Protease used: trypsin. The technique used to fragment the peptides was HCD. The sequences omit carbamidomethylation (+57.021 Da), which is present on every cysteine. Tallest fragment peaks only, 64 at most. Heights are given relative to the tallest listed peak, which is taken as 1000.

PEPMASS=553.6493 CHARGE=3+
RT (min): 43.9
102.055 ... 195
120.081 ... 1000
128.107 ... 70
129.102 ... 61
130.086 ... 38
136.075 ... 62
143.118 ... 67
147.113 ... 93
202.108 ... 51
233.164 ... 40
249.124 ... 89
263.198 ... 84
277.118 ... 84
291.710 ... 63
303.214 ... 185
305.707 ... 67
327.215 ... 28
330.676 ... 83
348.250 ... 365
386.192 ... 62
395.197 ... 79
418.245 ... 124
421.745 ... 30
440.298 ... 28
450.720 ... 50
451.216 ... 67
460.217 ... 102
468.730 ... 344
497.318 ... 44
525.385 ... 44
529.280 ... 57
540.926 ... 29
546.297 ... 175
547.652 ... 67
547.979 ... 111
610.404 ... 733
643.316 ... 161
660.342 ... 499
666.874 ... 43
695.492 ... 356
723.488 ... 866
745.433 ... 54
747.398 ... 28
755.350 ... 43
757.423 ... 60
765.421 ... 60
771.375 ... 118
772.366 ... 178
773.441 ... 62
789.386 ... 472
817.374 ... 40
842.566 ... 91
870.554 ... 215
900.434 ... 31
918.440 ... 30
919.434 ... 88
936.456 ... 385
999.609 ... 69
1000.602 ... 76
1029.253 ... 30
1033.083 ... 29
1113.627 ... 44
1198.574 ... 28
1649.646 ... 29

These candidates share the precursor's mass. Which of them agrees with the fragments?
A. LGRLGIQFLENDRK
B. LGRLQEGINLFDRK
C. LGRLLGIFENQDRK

Answer: C, LGRLLGIFENQDRK. Matching the b and y ions to the spectrum gives 10 for A, 8 for B and 20 for C.

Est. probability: 0.98
Peak labels:
imm. F 120.081
b7 723.488
b6 610.404
y5 660.342
y6 789.386
y7 936.456
a7 695.492
y7++ 468.730
b8 870.554
imm. E 102.055
y2 303.214
y6-NH3 772.366
y4 546.297
y5-NH3 643.316
y3 418.245
y6-H2O 771.375
p-NH3+++ 547.979
y7-NH3++ 460.217
y1 147.113
a8 842.566
int. FE-CO 249.124
y7-NH3 919.434
int. FE 277.118
y5++ 330.676
y6++ 395.197
b9 999.609
p-H2O+++ 547.652
b6++ 305.707
a2 143.118
y13++ 773.441
y6-H2O++ 386.192
y1-H2O 129.102
y4-NH3 529.280
b10 1113.627
y11++ 666.874
y1-NH3 130.086
y7-H2O 918.440
b4 440.298
b3 327.215